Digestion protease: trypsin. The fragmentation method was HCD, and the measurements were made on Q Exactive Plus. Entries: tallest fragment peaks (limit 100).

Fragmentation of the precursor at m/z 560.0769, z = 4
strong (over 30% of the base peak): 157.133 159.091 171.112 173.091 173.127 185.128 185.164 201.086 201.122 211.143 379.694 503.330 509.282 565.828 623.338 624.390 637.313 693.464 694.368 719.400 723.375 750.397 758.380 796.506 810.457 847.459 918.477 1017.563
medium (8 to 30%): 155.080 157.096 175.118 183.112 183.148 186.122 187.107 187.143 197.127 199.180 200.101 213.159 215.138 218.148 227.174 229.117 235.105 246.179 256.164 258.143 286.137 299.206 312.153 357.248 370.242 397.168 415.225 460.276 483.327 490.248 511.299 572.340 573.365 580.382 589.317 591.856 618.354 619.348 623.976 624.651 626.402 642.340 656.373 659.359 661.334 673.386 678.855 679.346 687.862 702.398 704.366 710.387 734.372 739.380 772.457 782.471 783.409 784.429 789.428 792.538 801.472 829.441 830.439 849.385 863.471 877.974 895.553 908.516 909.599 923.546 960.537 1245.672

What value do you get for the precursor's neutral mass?
By the relation M = (m/z − 1.00728) × 4, M is 2236.278 Da.

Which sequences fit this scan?
ALGKLPLVAEDLGLQTDSLRK
Reliability: near certain

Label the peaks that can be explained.
y4	503.330
y5	618.354
y6	719.400
y7	847.459
y8	960.537
y9	1017.563
y9²⁺	509.282
y10²⁺	565.828
y11	1245.672
y11²⁺	623.338
y12²⁺	687.862
y13²⁺	723.375
y16²⁺	877.974
b2	185.128
b4	370.242
b5	483.327
b6	580.382
b7	693.464
b8	792.538
b16²⁺	810.457
y7-H2O	829.441
y7-NH3	830.439
y7-H2O²⁺	415.225
y12-H2O²⁺	678.855
y12-NH3²⁺	679.346
b16-H2O²⁺	801.472
a2	157.133
DLG internal	286.137
LGK internal	299.206